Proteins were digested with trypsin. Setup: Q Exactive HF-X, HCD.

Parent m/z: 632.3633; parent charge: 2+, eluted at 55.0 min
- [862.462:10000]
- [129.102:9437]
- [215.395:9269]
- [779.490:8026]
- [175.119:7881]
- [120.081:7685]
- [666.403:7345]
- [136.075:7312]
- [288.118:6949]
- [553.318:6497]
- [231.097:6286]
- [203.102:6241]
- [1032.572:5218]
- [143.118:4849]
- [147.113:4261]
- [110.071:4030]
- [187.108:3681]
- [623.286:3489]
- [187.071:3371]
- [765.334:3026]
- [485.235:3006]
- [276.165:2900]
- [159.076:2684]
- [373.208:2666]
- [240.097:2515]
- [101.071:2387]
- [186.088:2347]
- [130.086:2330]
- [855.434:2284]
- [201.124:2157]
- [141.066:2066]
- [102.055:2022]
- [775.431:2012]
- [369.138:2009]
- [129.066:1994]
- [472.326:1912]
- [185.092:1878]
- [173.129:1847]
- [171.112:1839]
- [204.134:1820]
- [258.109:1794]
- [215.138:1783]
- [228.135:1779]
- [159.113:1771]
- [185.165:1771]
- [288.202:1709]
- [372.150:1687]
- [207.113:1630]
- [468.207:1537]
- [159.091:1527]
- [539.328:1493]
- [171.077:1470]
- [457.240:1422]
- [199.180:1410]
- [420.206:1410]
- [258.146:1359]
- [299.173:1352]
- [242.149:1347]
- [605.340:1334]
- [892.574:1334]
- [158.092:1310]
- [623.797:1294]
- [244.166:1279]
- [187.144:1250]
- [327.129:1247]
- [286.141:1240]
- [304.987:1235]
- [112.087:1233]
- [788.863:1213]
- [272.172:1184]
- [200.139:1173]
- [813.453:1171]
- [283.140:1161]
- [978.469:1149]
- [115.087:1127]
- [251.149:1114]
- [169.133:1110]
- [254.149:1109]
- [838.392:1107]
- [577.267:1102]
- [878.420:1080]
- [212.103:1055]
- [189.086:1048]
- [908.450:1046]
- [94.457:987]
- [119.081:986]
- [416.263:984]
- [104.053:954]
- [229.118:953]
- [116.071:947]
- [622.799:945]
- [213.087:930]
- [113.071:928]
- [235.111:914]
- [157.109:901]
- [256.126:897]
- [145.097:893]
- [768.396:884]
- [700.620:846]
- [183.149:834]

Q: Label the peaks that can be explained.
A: [(175.12, "y1 +R"), (288.20, "y2 +L"), (416.26, "y3 +Q"), (553.32, "y4 +H"), (666.40, "y5 +L"), (779.49, "y6 +I"), (892.57, "y7 +L"), (539.33, "y9++ +AN"), (187.07, "b2 +AD"), (258.11, "b3 +A"), (372.15, "b4 +N"), (485.24, "b5 +L"), (157.11, "y1-H2O"), (158.09, "y1-NH3"), (240.10, "b3-H2O"), (468.21, "b5-NH3"), (159.08, "a2"), (457.24, "a5"), (299.17, "internal ANL"), (101.07, "imm Q"), (110.07, "imm H"), (112.09, "imm R-NH3")]

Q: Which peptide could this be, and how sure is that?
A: ADANLILHQLR (prob. 99%)